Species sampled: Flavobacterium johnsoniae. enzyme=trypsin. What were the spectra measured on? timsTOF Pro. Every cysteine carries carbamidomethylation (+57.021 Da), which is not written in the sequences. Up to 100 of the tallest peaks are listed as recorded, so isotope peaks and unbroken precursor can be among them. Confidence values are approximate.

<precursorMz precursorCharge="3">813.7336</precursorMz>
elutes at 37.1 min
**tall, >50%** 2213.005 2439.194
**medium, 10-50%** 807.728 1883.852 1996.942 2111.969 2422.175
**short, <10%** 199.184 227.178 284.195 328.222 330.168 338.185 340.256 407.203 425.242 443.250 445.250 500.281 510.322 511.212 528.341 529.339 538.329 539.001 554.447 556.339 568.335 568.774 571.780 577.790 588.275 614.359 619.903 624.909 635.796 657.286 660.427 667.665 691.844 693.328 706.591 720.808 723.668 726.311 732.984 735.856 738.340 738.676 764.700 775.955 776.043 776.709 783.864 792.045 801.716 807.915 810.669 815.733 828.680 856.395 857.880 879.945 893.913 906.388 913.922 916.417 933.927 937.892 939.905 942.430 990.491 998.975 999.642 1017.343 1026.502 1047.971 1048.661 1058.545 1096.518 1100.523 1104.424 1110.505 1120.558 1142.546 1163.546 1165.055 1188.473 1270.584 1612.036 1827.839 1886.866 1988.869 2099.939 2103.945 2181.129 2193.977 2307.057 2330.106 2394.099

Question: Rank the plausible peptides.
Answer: ILTDIGDNQSIENHLSTYSYR (0.99)

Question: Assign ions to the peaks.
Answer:
2213.005	y19+
2439.194	precursor+
1883.852	y16+
2111.969	y18+
1996.942	y17+
807.728	precursor-H2O+++
443.250	b4+
942.430	y16++
556.339	b5+
425.242	b4-H2O+
738.340	y19+++
913.922	y15++
738.676	y19+++ isotope
1163.546	y20++
328.222	b3+
528.341	a5+
1026.502	y8+
330.168	LTD internal
998.975	y17++
538.329	b5-H2O+
856.395	y14++
227.178	b2+
199.184	a2+
338.185	y2+
933.927	y16-NH3++
1047.971	y18-NH3++
776.043	y20+++
407.203	y3-H2O+
691.844	y11++
588.275	y4+